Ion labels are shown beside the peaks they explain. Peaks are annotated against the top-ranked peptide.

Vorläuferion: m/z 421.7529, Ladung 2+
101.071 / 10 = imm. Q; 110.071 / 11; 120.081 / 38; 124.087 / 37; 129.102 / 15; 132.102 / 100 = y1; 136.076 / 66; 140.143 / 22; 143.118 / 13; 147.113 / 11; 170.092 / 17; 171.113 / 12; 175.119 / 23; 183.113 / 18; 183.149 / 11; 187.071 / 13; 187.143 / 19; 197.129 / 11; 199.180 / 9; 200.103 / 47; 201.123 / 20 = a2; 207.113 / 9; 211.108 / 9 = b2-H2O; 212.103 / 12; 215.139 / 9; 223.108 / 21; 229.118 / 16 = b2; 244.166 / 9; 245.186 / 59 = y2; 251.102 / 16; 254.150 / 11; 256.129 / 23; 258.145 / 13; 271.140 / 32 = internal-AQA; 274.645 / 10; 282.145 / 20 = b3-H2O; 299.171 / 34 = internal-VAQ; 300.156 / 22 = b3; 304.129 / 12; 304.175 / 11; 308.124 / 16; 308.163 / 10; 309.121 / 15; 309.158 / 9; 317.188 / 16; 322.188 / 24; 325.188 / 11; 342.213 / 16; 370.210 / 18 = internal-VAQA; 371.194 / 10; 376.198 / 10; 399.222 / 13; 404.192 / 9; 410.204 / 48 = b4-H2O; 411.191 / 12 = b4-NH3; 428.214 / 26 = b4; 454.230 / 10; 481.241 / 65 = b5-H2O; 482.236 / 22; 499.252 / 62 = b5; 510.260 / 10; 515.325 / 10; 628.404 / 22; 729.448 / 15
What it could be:
1. EVAQAVLL | secure
Mods: none
Molecular formula: C38H67N9O12
Monoisotopic mass: 841.4909 Da
Error: +0.4 ppm
Matched intensity: 41%
Cleavages seen: 6 of 7
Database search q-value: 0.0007
Source protein: Serine palmitoyltransferase 1 (SPTLC1, O15269)
Location: 466-473
Order not shown by the fragments: E1-V2

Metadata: Species sampled: Homo sapiens. Proteolysis: trypsin. Setup: Orbitrap Fusion Lumos, HCD.